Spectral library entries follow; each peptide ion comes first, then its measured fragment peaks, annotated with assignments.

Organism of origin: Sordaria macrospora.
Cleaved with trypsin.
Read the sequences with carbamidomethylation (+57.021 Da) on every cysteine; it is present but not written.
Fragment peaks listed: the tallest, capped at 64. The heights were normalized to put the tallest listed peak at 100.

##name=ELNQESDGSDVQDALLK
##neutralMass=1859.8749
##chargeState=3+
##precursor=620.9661
mass:129.10, height:10, ann:y1-H2O
mass:130.09, height:11, ann:y1-NH3
mass:132.08, height:5
mass:147.11, height:24, ann:y1
mass:157.06, height:4
mass:173.06, height:3, ann:int(DG)
mass:175.07, height:3, ann:int(SD-CO)
mass:187.11, height:17, ann:int(DV-CO)
mass:197.13, height:28
mass:198.62, height:4
mass:203.07, height:9, ann:int(SD)
mass:215.10, height:3, ann:int(DV)
mass:215.14, height:20, ann:a2
mass:225.12, height:13, ann:b2-H2O
mass:226.08, height:9
mass:228.13, height:5, ann:int(LN)
mass:242.08, height:10, ann:int(SDG-H2O)
mass:243.11, height:21, ann:int(NQ)
mass:243.13, height:5, ann:b2
mass:244.09, height:10, ann:int(QD)
mass:258.11, height:6, ann:int(QE)
mass:260.09, height:9, ann:int(SDG)
mass:260.20, height:29, ann:y2
mass:300.16, height:16, ann:int(DAL)
mass:315.13, height:18, ann:int(QDA)
mass:339.17, height:22, ann:b3-H2O
mass:355.12, height:9
mass:356.19, height:10, ann:int(LNQ)
mass:372.15, height:8, ann:int(NQE)
mass:373.28, height:12, ann:y3
mass:374.20, height:4
mass:383.19, height:7
mass:410.20, height:3
mass:411.19, height:8
mass:425.13, height:3
mass:428.21, height:12, ann:int(QDAL)
mass:442.16, height:3
mass:444.14, height:6
mass:444.32, height:24, ann:y4
mass:450.20, height:5
mass:462.15, height:5
mass:467.23, height:16, ann:b4-H2O
mass:468.22, height:3
mass:485.23, height:9, ann:b4
mass:529.23, height:3
mass:541.30, height:6
mass:559.35, height:52, ann:y5
mass:579.24, height:9
mass:596.27, height:17, ann:b5-H2O
mass:597.27, height:5
mass:614.28, height:17, ann:b5
mass:669.39, height:15, ann:y6-H2O
mass:670.38, height:54, ann:y6-NH3
mass:687.40, height:100, ann:y6
mass:719.25, height:3
mass:786.47, height:33, ann:y7
mass:873.34, height:3
mass:901.50, height:25, ann:y8
mass:988.52, height:4, ann:y9
mass:1039.38, height:3
mass:1045.55, height:4, ann:y10
mass:1057.41, height:3, ann:b10-H2O
mass:1075.42, height:6, ann:b10
mass:1076.41, height:7
Certainty: 0.99